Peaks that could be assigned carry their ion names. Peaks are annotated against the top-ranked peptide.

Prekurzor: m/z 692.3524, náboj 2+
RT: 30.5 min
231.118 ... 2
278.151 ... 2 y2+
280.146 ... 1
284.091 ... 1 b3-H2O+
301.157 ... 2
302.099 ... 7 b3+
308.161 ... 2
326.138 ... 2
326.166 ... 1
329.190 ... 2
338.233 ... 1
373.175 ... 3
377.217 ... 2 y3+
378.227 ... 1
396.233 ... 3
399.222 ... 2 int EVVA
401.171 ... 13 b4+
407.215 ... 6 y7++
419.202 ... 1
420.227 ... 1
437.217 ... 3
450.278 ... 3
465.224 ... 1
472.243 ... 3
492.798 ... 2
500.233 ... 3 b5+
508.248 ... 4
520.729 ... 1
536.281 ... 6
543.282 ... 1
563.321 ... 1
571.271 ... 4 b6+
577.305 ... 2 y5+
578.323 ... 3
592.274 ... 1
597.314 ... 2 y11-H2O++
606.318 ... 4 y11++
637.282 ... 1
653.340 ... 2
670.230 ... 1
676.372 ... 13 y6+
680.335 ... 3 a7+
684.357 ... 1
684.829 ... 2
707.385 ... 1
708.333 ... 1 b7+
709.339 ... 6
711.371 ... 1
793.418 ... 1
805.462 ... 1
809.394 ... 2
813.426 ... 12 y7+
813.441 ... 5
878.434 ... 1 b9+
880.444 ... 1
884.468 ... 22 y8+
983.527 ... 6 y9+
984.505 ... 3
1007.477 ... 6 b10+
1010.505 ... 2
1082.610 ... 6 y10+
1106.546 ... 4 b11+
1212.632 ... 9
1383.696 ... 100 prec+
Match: GDEVVAHVAEVMK
Match probability: 0.99
PTMs: none
Formula: C59H98N16O20S
Mass error: +2.8 ppm
Source protein: DUF2853 domain-containing protein (BruAb1_1395, Q57CA8)
Protein positions: 67-79
Observed mass: 1382.690 Da

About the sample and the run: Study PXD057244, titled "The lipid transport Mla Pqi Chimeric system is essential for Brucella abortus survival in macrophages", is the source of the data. Sample species: Brucella abortus. Sample conditions: material: cell lysate; extract: Strep-tag affinity pull-down of MpcA (MagStrep XT beads). The digestion used trypsin. The peptides were measured on timsTOF Pro.